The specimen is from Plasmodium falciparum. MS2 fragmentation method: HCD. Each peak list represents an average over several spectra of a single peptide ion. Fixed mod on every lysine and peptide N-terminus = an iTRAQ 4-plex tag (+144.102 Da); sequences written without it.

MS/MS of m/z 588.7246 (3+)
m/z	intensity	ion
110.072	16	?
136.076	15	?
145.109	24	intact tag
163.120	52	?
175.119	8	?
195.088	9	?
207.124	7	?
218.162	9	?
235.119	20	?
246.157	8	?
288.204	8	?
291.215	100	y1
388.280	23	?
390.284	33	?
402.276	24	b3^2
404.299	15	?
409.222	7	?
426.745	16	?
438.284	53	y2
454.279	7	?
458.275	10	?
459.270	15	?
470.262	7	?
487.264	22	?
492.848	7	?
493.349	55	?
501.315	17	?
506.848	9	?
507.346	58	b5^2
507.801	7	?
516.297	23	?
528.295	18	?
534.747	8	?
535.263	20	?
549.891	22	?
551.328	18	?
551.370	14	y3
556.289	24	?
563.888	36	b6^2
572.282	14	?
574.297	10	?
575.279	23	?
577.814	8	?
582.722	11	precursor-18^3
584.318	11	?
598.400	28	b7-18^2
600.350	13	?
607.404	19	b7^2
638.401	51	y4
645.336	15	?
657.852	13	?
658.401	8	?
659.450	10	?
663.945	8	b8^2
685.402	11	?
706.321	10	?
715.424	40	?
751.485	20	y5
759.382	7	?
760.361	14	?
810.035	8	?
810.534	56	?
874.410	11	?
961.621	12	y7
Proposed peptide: NKKPLLSIFK
Estimated confidence: 0.99
Not ruled out: none found
PTMs: only the fixed ones
Molecular formula: C73[13C]12H146N18[15N]4O17
Theoretical neutral mass: 1763.1520 Da